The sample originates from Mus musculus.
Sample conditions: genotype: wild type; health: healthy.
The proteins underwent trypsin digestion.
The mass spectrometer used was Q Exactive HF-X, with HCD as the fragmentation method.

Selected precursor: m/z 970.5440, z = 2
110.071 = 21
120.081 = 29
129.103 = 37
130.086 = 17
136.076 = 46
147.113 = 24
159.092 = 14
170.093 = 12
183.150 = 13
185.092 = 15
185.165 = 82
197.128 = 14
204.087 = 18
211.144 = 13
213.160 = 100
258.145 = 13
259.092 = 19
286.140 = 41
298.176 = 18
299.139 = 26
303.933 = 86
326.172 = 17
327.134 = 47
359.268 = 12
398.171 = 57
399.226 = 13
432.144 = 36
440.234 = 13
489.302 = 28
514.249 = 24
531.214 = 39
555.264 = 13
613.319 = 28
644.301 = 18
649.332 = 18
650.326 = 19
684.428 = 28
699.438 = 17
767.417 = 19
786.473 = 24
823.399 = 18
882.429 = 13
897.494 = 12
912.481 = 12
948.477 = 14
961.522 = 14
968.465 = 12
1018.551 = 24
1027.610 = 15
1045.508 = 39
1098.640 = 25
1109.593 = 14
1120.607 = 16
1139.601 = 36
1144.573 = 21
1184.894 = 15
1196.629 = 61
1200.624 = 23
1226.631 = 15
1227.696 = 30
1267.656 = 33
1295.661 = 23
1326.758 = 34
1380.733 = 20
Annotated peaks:
  129.103 y1-H2O
  130.086 y1-NH3
  147.113 y1
  258.145 a3
  286.140 b3
  298.176 SPL internal
  399.226 b4
  489.302 y4
  514.249 b5
  613.319 b6
  699.438 y6
  786.473 y7
  897.494 y8-NH3
  912.481 b9
  961.522 parent-NH3++
  1027.610 y9
  1098.640 y10
  1227.696 y11
  1326.758 y12
Matches:
- DGLLDVVEALQSPLVDKK at M+1	probable
Calculated mass: 1938.0674 Da
Cleavages seen: 11 of 17
Observed mass: 1939.073 Da (M+1 peak)
Order not fixed by the main ion series: D1-L3, L10-Q11, P13-L14, V15-K17
Another precursor seems to contribute: QPWFAGNKVTYVDFLVYDVLDQHR/3 at m/z 970.83, with y3 440.234, y4 555.264, y6 767.417, y8 1045.508, y9 1144.573